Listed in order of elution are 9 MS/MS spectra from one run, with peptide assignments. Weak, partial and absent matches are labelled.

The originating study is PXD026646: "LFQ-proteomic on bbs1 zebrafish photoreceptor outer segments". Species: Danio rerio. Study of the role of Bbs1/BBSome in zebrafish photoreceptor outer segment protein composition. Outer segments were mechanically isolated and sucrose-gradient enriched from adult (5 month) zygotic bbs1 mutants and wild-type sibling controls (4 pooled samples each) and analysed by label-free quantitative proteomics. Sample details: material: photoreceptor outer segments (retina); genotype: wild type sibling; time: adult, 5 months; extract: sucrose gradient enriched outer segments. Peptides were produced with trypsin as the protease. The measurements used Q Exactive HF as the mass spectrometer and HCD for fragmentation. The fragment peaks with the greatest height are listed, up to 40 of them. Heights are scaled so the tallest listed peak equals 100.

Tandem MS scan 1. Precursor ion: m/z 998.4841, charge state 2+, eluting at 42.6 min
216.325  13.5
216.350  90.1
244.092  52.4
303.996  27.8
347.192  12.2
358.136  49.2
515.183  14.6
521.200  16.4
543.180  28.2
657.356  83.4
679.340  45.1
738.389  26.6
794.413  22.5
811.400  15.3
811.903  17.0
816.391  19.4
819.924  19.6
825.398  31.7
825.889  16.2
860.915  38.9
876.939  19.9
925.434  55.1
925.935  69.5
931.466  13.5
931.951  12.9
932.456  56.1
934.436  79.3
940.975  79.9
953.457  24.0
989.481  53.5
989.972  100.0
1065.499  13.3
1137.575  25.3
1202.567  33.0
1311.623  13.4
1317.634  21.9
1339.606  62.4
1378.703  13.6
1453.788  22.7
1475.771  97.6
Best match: none found

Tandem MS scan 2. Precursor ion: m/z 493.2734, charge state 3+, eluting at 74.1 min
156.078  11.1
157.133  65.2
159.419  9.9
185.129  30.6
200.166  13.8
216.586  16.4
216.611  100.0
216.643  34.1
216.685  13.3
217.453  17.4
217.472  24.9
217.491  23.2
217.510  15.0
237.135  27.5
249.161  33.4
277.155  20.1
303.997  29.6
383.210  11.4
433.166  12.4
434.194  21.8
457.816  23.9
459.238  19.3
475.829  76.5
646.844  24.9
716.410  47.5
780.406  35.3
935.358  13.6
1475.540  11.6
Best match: ALYIVHPTM(+15.99)FIR as its M+1 isotope, probability 0.80 / anything else, probability 0.20
Ion assignments: y6 (780.406); y7++ +H (459.238); y10++ +YIV (646.844); b2 +AL (185.129); y6-CH4SO (716.410); a2 (157.133)

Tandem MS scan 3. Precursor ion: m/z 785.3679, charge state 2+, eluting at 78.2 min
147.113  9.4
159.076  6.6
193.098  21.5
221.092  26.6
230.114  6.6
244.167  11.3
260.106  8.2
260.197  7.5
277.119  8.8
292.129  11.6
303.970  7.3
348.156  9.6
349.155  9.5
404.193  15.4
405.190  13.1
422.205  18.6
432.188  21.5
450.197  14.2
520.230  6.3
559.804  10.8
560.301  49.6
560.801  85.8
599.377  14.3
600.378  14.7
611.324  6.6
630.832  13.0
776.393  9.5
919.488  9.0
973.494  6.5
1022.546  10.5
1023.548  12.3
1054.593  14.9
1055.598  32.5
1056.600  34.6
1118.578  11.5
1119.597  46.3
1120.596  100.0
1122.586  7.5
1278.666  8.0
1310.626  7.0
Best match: VC(+57.02)EDFGVVASFDPK, probability 0.50 / anything else, probability 0.50
Ion assignments: y1 +K (147.113); y2 +P (244.167); y9 (919.488); y12 +EDF (1310.626); b2 +VC(+57.02) (260.106)

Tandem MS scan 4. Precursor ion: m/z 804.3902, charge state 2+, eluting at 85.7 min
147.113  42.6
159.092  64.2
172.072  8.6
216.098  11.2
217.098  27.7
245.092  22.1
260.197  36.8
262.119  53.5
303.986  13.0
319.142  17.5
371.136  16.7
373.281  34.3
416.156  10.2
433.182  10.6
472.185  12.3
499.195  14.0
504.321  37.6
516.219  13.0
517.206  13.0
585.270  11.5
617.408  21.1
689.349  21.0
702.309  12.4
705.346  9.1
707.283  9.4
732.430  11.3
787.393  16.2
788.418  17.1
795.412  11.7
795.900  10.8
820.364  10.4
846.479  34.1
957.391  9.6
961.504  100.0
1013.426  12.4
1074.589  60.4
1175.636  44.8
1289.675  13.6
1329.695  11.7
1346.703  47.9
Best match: ASLC(+47.98)HFIVDELNAK, probability 0.35 / anything else, probability 0.65
Ion assignments: y1 +K (147.113); y6 (689.349); y7 +V (788.418); b6 (707.283); b7 +I (820.364)

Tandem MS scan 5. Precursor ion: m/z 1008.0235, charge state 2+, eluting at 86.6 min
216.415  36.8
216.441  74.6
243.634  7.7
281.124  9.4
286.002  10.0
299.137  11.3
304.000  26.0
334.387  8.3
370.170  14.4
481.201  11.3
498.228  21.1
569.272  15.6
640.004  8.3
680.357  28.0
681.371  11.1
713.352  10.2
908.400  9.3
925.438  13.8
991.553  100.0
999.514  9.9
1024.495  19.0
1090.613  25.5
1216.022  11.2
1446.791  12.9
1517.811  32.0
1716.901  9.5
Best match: PSNAQAQDIVPTIGFSIEK, probability 0.90
Protein match: ADP-ribosylation factor-like protein 6 (arl6, Q5M9P8) | Residues: 39-57 | Protein's organism: Danio rerio
Ion assignments: y6 (680.357); y9 +PTI (991.553); y10 +V (1090.613); y13 +QDI (1446.791); y14 +A (1517.811); y16 +AQ (1716.901); b3 +PSN (299.137); b4 +A (370.170); b5 +Q (498.228); b6 +A (569.272); b9 +QDI (925.438); b10 +V (1024.495); b3-H2O (281.124); b5-NH3 (481.201); b9-NH3 (908.400); precursor-NH3++ (999.514)

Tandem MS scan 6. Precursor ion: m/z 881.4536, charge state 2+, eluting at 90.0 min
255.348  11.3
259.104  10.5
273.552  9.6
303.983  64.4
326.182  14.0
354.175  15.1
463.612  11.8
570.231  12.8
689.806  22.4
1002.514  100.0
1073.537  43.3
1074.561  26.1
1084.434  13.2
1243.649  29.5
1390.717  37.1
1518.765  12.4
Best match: GNSIFGLAPTLSDVDQK, probability 0.90
Protein match: Alkaline phosphatase (alpl, F1Q5B5) | Residues: 428-444 | Protein's organism: Danio rerio
Ion assignments: y9 (1002.514); y10 +A (1073.537); y12 +GL (1243.649); y13 +F (1390.717); b3 +GNS (259.104); b4-H2O (354.175)

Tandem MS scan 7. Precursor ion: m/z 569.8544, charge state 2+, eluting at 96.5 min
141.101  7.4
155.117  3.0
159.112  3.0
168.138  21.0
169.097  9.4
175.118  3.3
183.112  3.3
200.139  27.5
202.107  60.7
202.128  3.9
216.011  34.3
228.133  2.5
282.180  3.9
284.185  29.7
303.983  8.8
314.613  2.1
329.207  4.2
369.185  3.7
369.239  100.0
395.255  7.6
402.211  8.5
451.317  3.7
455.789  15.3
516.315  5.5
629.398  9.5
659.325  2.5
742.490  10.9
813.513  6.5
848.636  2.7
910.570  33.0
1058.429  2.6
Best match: NIPAIIEVLR as its M+1 isotope, probability 0.99
Protein match: Leucine-rich PPR motif-containing protein, mitochondrial (lrpprc, A0A8N1TT16) | Residues: 476-485 | Protein's organism: Danio rerio
Ion assignments: y1 +R (175.118); y4 +EVL (516.315); y5 +I (629.398); y6 +I (742.490); y7 +A (813.513); y8 +P (910.570); y8++ (455.789); b2 +NI (228.133); a2 (200.139); int. IPA (282.180)

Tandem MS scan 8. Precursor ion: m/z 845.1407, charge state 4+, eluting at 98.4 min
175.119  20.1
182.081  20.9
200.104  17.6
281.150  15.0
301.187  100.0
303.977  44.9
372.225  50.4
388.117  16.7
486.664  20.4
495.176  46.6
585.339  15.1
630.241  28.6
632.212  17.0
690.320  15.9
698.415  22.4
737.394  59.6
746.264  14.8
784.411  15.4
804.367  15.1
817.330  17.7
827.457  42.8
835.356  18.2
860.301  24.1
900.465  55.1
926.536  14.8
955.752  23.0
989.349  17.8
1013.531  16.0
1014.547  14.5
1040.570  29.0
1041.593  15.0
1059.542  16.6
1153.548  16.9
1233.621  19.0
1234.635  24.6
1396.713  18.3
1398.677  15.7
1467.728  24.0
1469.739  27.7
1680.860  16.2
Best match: HM(+15.99)SMENNEAQAFGTMLVAYGYIYPLQDHK as its M+3 isotope, probability 0.50 / HMSM(+15.99)ENNEAQAFGTMLVAYGYIYPLQDHK as its M+3 isotope, probability 0.35
The peaks do not settle the modification site.
Protein match: Regulator of G-protein signaling 9a isoform X1 (rgs9a, A0AC58IZN6) | Residues: 65-93 | Protein's organism: Danio rerio
Ion assignments for the leading candidate: y3++ +DHK (200.104); y6 +PLQ (737.394); y7 +Y (900.465); y8 +I (1013.531); y10 +GY (1233.621); y11 +Y (1396.713); y12 +A (1467.728); b5 (632.212); b6 +N (746.264); b7 +N (860.301); b8 +E (989.349); b8++ (495.176); b11++ +AQA (630.241); b8-NH3++ (486.664); y10 isotope (1234.635)

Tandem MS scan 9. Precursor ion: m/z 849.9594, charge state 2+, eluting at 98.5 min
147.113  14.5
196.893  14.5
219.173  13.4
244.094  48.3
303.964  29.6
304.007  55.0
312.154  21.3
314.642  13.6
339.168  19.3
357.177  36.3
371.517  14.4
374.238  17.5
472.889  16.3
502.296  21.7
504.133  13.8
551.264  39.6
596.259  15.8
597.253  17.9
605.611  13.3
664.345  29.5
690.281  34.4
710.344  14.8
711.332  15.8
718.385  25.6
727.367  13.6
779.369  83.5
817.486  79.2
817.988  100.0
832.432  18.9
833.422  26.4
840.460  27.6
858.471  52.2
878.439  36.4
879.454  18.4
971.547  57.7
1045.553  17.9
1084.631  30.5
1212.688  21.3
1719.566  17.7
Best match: QDIEQILNEIQQVK as its M+1 isotope, probability 0.99
Protein match: Proton-coupled zinc antiporter SLC30A9, mitochondrial (slc30a9, Q5PQZ3) | Residues: 514-527 | Protein's organism: Danio rerio
Ion assignments: y1 +K (147.113); y3 +QV (374.238); y4 +Q (502.296); y7 +NEI (858.471); y8 +L (971.547); y9 +I (1084.631); y10 +Q (1212.688); b2 +QD (244.094); b3 +I (357.177); b6 +EQI (727.367); b7 +L (840.460); b3-H2O (339.168); b5-H2O (596.259); b5-NH3 (597.253); b6-NH3 (710.344)